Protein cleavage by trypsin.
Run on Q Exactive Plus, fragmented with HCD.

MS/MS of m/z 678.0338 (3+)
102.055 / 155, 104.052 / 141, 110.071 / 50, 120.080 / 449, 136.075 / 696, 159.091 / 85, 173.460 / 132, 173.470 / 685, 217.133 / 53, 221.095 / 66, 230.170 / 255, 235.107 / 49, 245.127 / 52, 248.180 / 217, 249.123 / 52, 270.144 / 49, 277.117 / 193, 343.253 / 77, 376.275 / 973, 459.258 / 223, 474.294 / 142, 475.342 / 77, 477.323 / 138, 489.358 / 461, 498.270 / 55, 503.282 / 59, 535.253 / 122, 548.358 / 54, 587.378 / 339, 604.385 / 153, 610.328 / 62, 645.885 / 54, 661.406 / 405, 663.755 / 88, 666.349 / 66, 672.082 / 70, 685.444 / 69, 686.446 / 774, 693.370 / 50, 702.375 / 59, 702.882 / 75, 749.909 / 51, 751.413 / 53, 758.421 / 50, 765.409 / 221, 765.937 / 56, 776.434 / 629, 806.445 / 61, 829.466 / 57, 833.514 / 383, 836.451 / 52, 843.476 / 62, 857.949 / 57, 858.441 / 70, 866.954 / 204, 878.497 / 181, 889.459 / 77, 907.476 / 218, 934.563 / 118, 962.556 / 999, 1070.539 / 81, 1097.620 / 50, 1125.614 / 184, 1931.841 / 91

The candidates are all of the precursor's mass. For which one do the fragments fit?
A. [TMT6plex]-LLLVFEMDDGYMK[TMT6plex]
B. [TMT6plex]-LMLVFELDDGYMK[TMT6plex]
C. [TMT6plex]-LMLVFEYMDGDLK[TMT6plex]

C

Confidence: firm
Labelled peaks: y1 +K[TMT6plex] at 376.275, y2 +L at 489.358, y3 +D at 604.385, y4 +G at 661.406, y5 +D at 776.434, y6 +M at 907.476, y7 +Y at 1070.539, b1 +[TMT6plex]-L at 343.253, b2 +M at 474.294, b3 +L at 587.378, b4 +V at 686.446, b5 +F at 833.514, b6 +E at 962.556, b7 +Y at 1125.614, y5-18 at 758.421, y6-18 at 889.459, a6 at 934.563, a7 at 1097.620, internal FE-28 at 249.123, internal FE at 277.117, imm. E at 102.055, imm. M at 104.052, imm. F at 120.080, imm. Y at 136.075, tag ion at 230.170